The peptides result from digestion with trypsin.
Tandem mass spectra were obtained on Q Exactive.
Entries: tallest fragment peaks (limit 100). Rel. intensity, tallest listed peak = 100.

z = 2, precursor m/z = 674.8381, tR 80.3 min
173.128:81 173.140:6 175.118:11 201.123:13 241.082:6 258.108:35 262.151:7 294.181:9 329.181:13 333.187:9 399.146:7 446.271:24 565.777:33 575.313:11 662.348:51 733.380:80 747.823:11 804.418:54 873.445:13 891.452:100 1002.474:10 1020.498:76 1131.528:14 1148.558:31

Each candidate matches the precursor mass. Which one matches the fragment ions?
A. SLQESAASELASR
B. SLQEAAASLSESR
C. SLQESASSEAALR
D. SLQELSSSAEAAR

Answer: A
The matched b and y ions number 13 for A, 7 for B, 8 for C and 6 for D.

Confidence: almost certain
Matched peaks:
mz,ion
173.128,a2
175.118,y1
201.123,b2
258.108,internal-QE
262.151,y2
329.181,b3
333.187,y3
446.271,y4
565.777,y11-H2O^2+
575.313,y5
662.348,y6
733.380,y7
804.418,y8
873.445,y9-H2O
891.452,y9
1002.474,y10-H2O
1020.498,y10
1131.528,y11-NH3
1148.558,y11